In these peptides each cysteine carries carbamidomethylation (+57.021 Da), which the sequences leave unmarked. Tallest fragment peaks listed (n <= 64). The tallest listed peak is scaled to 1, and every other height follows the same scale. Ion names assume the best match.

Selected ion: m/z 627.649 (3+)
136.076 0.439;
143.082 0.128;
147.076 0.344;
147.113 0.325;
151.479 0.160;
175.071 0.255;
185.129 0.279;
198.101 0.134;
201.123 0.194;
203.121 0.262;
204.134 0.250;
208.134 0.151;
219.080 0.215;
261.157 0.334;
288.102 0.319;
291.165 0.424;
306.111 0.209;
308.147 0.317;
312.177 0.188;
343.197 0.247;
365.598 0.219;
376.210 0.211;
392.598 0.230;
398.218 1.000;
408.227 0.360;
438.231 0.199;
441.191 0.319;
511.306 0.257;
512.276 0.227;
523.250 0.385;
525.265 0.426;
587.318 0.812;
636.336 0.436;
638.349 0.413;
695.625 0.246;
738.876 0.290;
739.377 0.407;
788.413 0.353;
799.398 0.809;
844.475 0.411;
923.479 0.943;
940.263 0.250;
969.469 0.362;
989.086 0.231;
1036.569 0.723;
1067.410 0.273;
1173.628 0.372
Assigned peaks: 147.076 [a2], 147.113 [y1], 175.071 [b2], 185.129 [internal LA], 201.123 [internal VT], 204.134 [y2], 219.080 [internal SM], 288.102 [b3-H2O], 291.165 [y3], 306.111 [b3], 438.231 [y4], 441.191 [internal TMAH], 525.265 [y5], 587.318 [y11²⁺], 638.349 [y6], 738.876 [y14²⁺], 739.377 [y14²⁺ iso1], 788.413 [y15²⁺], 923.479 [y9], 1036.569 [y10], 1173.628 [y11]
Leading candidate: SSMVTMAHLADVLSFSGK
Match confidence: 0.99
PTMs: none | Molecular formula: C81H133N21O26S2 | Monoisotopic mass: 1879.9172 Da | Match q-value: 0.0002 | Protein match: Protein misato homolog 1 (Msto1, Q2YDW2) | Position in protein: 334-351 | Taxon: Mus musculus | Neutral mass: 1879.925 Da | Residues the ladder does not order: T5-A7, A10-V12

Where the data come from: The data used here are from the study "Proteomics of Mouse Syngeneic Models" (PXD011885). organism=Mus musculus. Experimental condition: strain: LLCsr; tumor type: lung cancer; extract: membrane-enriched fraction. Proteolysis: trypsin. The peptide ions were fragmented by HCD; the mass spectrometer was Q Exactive.